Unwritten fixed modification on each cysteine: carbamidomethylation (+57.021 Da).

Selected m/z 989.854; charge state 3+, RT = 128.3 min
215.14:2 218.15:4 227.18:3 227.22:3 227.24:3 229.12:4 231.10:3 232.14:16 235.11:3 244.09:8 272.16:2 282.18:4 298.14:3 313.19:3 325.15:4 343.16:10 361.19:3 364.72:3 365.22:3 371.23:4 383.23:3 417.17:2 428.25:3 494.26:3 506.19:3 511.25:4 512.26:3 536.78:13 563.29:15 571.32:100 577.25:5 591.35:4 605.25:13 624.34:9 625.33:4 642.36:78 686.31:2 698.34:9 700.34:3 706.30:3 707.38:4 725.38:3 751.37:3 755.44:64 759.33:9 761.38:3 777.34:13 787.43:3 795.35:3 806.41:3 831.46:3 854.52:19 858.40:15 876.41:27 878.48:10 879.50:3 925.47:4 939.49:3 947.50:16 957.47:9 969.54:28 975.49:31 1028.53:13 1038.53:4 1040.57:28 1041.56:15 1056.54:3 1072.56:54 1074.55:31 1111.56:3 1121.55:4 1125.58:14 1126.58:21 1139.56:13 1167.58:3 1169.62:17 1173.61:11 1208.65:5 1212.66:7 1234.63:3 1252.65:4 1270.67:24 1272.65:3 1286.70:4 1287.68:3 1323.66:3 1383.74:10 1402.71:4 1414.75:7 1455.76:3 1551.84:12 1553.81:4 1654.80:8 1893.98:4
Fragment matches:
232.14  y2
361.19  y3
571.32  y5
642.36  y6
755.44  y7
854.52  y8
969.54  y9
1040.57  y10
1169.62  y11
1270.67  y12
1383.74  y13
1551.84  y15
1893.98  y19
947.50  y19++
506.19  b5
605.25  b6
706.30  b7
777.34  b8
876.41  b9
975.49  b10
1074.55  b11
1272.65  b13
624.34  y6-H2O
625.33  y6-NH3
1252.65  y12-H2O
759.33  b8-H2O
858.40  b9-H2O
957.47  b10-H2O
1056.54  b11-H2O
235.11  a2
215.14  int(LT)
231.10  int(TE)
244.09  int(GEG)
272.16  int(VTA)
282.18  int(PAL)
343.16  int(GEGV)
371.23  int(VTAV)
383.23  int(PALT)
511.25  int(PTGSPA)
Proposed peptide: DFGEGVTAVVVPTGSPALTEADVLAPLEGR
Assignment confidence: secure, 99%
Molecular formula: C131H211N33O45; Theoretical neutral mass: 2966.5237 Da; Explained intensity: 65%; Organism: Paracoccus denitrificans; Neutral mass: 2966.540 Da; Residues whose order the peaks leave open: D1-G5, P12-T13, G14-S15, P16-A17, P26-L27, G29-R30
Probably mixed in: ILNHLMGVTTGAMDVGALTPPLWGFEAR/3 at m/z 989.84, with b2 227.18, y9 1072.56, y10 1173.61, b12 1208.65, y11 1286.70, y13 1414.75

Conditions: Source species: Paracoccus denitrificans PD1222. Proteolysis: trypsin. Spectrometer: Q Exactive.